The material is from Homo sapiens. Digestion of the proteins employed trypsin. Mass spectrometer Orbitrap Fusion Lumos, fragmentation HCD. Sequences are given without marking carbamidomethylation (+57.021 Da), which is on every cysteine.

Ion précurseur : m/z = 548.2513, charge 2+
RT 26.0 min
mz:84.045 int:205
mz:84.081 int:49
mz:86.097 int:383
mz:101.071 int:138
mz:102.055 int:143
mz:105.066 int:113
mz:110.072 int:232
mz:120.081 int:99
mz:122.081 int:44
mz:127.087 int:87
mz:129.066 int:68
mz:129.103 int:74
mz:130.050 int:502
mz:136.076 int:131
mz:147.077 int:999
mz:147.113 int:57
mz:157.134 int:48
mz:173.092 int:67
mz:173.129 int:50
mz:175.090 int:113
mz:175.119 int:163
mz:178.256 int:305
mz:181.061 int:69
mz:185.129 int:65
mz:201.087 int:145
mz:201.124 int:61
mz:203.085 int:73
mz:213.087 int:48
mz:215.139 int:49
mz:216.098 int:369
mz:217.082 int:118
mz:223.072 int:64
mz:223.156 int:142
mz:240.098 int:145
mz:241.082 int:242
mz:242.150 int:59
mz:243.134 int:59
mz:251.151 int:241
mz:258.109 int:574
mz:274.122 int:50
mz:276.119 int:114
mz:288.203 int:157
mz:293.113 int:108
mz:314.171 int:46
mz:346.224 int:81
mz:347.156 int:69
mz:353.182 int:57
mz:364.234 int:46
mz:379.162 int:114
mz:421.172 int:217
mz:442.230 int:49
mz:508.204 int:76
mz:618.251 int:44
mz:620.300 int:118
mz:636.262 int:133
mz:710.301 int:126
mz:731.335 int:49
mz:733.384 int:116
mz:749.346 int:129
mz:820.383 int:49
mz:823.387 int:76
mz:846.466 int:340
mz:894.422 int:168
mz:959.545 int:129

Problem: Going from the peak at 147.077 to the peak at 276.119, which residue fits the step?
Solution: With a residue mass of 129.043, glutamate (E) matches the gap of 129.042.

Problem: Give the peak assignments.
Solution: 84.05 [immonium E-H2O] | 86.10 [immonium L/I] | 101.07 [immonium Q] | 102.06 [immonium E] | 129.07 [y(1)-H2O] | 130.05 [y(1)-NH3] | 136.08 [immonium Y] | 147.08 [y(1)] | 157.13 [int LA-CO] | 173.09 [int AE-CO] | 185.13 [int LA] | 201.09 [int AE] | 216.10 [b(2)] | 242.15 [int QL] | 258.11 [y(2)-H2O] | 276.12 [y(2)] | 293.11 [int YE] | 314.17 [int LAE] | 347.16 [y(3)] | 379.16 [b(3)] | 421.17 [int QYE] | 442.23 [y(4)-H2O] | 508.20 [b(4)] | 618.25 [b(5)-H2O] | 636.26 [b(5)] | 731.34 [b(6)-H2O] | 749.35 [b(6)] | 820.38 [b(7)]

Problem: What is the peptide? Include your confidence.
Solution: SQYEQLAEQ
Confidence in the match: confident, 99%

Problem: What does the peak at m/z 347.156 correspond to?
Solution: m/z 347.156: y(3), the last 3 residues (AEQ), charge 1+.